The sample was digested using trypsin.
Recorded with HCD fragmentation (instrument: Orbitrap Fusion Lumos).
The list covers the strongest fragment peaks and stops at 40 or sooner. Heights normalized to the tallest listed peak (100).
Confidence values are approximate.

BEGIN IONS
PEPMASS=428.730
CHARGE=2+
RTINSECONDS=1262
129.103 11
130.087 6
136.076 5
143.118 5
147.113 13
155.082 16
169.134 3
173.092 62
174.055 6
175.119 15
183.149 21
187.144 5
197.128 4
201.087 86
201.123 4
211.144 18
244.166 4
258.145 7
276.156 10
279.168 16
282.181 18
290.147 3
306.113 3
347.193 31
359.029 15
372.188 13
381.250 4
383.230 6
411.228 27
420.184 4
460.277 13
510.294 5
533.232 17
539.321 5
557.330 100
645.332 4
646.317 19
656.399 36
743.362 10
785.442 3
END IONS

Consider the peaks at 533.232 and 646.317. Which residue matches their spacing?
The gap amounts to 113.085; the matching residue is leucine or isoleucine (L/I) at residue mass 113.084.

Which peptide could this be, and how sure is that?
LPLNEDR
Confidence: 0.99
Close rivals: nothing close

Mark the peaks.
175.119 y1
290.147 y2
533.232 y4
646.317 y5
372.188 y6²⁺
211.144 b2
183.149 a2
Likely interfering peptide: AEVPLAEK (2+, m/z 428.74): y1 147.113, b2 201.087, y2 276.156, y3 347.193, y4 460.277, b5 510.294, y5 557.330, y6 656.399, y7 785.442